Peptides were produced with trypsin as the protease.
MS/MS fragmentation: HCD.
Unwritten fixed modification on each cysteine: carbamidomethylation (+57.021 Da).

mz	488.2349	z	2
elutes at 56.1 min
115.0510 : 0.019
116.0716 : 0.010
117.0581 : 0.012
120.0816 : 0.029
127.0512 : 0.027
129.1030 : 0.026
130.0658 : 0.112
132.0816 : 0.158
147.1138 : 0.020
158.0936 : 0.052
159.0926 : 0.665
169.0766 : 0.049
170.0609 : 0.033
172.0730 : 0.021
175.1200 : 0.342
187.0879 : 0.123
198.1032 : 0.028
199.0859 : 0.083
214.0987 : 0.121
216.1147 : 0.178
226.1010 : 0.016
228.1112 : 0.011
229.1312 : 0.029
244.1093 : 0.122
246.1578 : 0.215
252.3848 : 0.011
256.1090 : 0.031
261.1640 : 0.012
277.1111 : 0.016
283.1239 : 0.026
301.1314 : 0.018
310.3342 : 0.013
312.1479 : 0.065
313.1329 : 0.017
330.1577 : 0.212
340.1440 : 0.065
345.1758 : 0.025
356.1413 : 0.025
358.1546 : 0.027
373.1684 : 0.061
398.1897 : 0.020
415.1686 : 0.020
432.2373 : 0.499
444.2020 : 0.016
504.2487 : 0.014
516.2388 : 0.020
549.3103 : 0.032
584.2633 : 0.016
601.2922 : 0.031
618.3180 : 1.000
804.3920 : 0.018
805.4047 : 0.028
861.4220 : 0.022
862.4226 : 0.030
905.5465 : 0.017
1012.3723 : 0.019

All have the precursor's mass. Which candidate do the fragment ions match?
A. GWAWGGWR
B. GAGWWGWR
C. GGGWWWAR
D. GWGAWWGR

GGGWWWAR, option C. Series b and y, matched ions: 2 for A, 1 for B, 9 for C and 3 for D.

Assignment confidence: 99%
Identified fragments:
| m/z | ion |
|---|---|
| 115.05 | b2 |
| 158.09 | y1-NH3 |
| 159.09 | imm(W) |
| 172.07 | b3 |
| 175.12 | y1 |
| 216.11 | int. GW-CO |
| 229.13 | y2-NH3 |
| 244.11 | int. GW |
| 246.16 | y2 |
| 301.13 | int. GGW |
| 330.16 | a4 |
| 340.14 | b4-H2O |
| 345.18 | int. WW-CO |
| 358.15 | b4 |
| 373.17 | int. WW |
| 432.24 | y3 |
| 601.29 | y4-NH3 |
| 618.32 | y4 |
| 804.39 | y5 |
| 861.42 | y6 |